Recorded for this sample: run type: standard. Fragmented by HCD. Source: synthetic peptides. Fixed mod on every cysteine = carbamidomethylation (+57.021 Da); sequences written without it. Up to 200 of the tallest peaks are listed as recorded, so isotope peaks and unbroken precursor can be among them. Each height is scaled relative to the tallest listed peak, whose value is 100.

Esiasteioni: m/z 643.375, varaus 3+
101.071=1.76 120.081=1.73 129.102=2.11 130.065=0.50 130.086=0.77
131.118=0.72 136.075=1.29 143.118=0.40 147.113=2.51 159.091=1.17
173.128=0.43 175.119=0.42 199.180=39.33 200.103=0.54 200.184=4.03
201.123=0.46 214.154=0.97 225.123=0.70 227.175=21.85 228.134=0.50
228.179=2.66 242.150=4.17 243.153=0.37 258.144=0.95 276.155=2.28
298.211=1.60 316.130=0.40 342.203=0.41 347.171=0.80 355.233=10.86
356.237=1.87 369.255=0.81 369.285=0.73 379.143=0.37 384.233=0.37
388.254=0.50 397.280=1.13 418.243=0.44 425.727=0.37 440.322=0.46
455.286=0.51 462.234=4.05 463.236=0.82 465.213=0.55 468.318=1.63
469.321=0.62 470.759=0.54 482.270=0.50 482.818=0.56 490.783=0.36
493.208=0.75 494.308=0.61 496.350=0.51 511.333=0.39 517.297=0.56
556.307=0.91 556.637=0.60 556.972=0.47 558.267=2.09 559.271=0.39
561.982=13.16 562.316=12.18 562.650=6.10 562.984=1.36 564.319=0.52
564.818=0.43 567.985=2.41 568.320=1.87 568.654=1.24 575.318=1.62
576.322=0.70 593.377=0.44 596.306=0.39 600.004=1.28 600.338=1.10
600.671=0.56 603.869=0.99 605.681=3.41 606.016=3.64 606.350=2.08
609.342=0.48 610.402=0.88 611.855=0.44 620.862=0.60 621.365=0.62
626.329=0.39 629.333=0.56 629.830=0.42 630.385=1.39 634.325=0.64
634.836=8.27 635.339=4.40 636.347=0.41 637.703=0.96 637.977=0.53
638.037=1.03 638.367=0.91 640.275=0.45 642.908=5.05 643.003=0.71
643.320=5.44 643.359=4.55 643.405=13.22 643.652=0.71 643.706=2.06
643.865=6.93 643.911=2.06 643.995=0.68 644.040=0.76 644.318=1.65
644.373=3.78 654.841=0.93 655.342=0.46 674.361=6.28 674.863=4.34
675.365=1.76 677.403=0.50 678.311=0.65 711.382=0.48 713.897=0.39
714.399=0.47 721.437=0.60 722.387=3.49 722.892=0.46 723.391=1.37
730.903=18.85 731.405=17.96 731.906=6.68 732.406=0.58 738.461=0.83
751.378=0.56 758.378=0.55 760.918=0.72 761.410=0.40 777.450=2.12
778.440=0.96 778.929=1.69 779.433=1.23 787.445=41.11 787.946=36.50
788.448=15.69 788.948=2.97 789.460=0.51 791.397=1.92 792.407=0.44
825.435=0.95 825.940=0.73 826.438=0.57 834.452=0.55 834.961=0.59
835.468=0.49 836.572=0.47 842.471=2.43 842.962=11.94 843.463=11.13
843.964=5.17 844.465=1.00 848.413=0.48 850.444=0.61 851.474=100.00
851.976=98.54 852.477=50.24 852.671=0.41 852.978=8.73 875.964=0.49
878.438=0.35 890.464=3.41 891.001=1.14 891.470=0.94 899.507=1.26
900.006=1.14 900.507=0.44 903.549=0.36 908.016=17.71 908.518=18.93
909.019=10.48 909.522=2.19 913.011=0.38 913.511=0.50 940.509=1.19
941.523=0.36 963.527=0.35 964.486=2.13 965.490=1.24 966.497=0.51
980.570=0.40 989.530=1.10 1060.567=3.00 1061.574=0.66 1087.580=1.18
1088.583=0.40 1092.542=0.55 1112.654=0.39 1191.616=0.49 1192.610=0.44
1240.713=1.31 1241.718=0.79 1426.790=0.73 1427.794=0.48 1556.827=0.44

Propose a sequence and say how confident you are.
ILQILRVQNQFLWEK
Match probability: 0.99

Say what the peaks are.
* 101.071 = Imm-Q
* 120.081 = Imm-F
* 129.102 = y1-H2O
* 130.086 = y1-NH3
* 147.113 = y1
* 159.091 = Imm-W
* 199.180 = a2
* 200.184 = a2 iso1
* 214.154 = int(LQ-CO)
* 227.175 = b2
* 228.134 = int(VQ)
* 228.179 = b2 iso1
* 242.150 = int(LQ)
* 243.153 = int(LQ) iso1
* 258.144 = y2-H2O
* 276.155 = y2
* 316.130 = int(WE)
* 355.233 = b3
* 356.237 = b3 iso1
* 369.255 = b6++
* 384.233 = int(RVQ)
* 425.727 = y6++
* 440.322 = a4
* 462.234 = y3
* 463.236 = y3 iso1
* 468.318 = b4
* 469.321 = b4 iso1
* 482.818 = b8++
* 511.333 = int(QILR)
* 567.985 = y13+++
* 568.320 = y13+++ iso1
* 568.654 = y13+++ iso2
* 575.318 = y4
* 576.322 = y4 iso1
* 596.306 = y9++
* 603.869 = b10++
* 605.681 = y14+++
* 606.016 = y14+++ iso1
* 606.350 = y14+++ iso2
* 637.703 = parent-NH3+++
* 638.037 = parent-NH3+++ iso1
* 638.367 = parent-NH3+++ iso2
* 674.361 = y10++
* 674.863 = y10++ iso1
* 675.365 = y10++ iso2
* 677.403 = b11++
* 722.387 = y5
* 723.391 = y5 iso1
* 730.903 = y11++
* 731.405 = y11++ iso1
* 731.906 = y11++ iso2
* 732.406 = y11++ iso3
* 778.440 = y12-H2O++
* 778.929 = y12-NH3++
* 779.433 = y12-NH3++ iso1
* 787.445 = y12++
* 787.946 = y12++ iso1
* 788.448 = y12++ iso2
* 788.948 = y12++ iso3
* 836.572 = b7
* 842.471 = y13-H2O++
* 842.962 = y13-NH3++
* 843.463 = y13-NH3++ iso1
* 843.964 = y13-NH3++ iso2
* 844.465 = y13-NH3++ iso3
* 850.444 = y6
* 851.474 = y13++
* 851.976 = y13++ iso1
* 852.477 = y13++ iso2
* 852.978 = y13++ iso3
* 899.507 = y14-NH3++
* 900.006 = y14-NH3++ iso1
* 900.507 = y14-NH3++ iso2
* 908.016 = y14++
* 908.518 = y14++ iso1
* 909.019 = y14++ iso2
* 909.522 = y14++ iso3
* 964.486 = y7
* 965.490 = y7 iso1
* 966.497 = y7 iso2
* 1092.542 = y8
* 1191.616 = y9
* 1192.610 = y9 iso1